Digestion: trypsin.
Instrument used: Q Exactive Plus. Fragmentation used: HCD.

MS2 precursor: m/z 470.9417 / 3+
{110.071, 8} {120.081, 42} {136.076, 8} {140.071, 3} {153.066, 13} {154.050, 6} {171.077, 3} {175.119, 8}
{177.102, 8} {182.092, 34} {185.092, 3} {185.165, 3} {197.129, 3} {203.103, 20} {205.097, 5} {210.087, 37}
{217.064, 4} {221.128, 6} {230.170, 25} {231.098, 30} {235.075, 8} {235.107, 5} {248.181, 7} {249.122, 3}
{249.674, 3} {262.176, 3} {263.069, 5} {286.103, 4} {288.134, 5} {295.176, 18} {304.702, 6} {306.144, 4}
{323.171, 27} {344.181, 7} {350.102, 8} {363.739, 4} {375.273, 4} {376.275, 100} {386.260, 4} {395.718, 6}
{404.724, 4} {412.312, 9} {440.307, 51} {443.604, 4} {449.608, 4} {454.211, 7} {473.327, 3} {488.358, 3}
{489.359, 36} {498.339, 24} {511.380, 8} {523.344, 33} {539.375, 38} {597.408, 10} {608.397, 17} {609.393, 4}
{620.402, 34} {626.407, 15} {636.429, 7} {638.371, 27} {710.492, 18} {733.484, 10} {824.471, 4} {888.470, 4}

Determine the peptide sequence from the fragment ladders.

With a charge of 3+, the precursor at m/z 470.9417 amounts to 1409.803 Da as a neutral molecule.

y-ion ladder, read starting at the C-terminus, from H2O plus a proton (19.018):
y1 376.275: +357.257 = K(+229.16)
y2 523.344: +147.069 = F
y3 638.371: +115.027 = D
Mass difference, last y ion to MH+: 772.44 = a gap, left open

b ions read from the N-terminal end; the starting point is a proton (1.007):
b2 440.307: +439.300 = a gap consistent with L/I + P, after taking off the terminal +229.16
b3 539.375: +99.068 = V
b4 626.407: +87.032 = S
b6 888.470: +262.063 = a gap consistent with D + M(+15.99), or M + M
Subtracting water and the last b ion from MH+: 504.33 = a gap consistent with F + K(+229.16)

The complement of y 638.371 lies 147.04 from b 626.407: M(+15.99)

That gives <gap 439.300>VSM[Oxidation]DFK[TMT6plex]; these steps do not settle the rest.

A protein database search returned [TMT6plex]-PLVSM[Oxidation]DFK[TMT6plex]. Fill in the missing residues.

[TMT6plex]-PL accounts for the 439.300 gap (calc. 439.300).
Peptide mass: 1409.799 Da (calculated).

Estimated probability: 99%
What each peak is: 120.081 F immonium | 230.170 whole tag | 262.176 y2++ | 350.102 internal-SM[Oxidation]D | 376.275 y1+ | 412.312 a2+ | 440.307 b2+ | 449.608 parent-CH4SO+++ | 511.380 a3+ | 523.344 y2+ | 539.375 b3+ | 608.397 b4-H2O+ | 626.407 b4+ | 638.371 y3+ | 824.471 b6-CH4SO+ | 888.470 b6+